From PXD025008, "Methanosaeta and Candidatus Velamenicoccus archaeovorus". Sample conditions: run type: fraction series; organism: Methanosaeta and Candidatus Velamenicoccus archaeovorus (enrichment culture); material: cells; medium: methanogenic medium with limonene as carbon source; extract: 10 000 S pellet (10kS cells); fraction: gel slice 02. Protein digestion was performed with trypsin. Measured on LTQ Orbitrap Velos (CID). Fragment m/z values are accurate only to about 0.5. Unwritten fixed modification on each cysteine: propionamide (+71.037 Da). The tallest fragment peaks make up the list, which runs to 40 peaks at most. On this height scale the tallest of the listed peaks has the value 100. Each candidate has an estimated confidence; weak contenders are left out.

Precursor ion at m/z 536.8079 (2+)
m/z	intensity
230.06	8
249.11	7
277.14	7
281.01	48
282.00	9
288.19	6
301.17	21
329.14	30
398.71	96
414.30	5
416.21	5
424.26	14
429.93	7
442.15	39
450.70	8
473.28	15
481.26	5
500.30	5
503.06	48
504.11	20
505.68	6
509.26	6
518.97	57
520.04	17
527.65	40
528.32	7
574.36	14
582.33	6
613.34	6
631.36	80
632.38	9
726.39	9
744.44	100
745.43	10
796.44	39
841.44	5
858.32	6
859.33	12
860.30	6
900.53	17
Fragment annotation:
230.06 b3
301.17 a4
329.14 b4
414.30 a5
416.21 y4
424.26 b5-H2O
442.15 b5
450.70 y10 2+
473.28 y5
481.26 b6-H2O
527.65 parent-H2O 2+
574.36 y6
582.33 b7-H2O
613.34 y7-H2O
631.36 y7
632.38 y7 isotope
726.39 y8-H2O
744.44 y8
745.43 y8 isotope
841.44 b10
900.53 y10
Call: TAGVIGTGAIGR
P(correct): 0.99
Modified residues: none
Chemical formula: C45H81N15O15
Bonds covered: 8 of 11
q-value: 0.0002
Order not fixed by the main ion series: T1-A2, A9-I10, G11-R12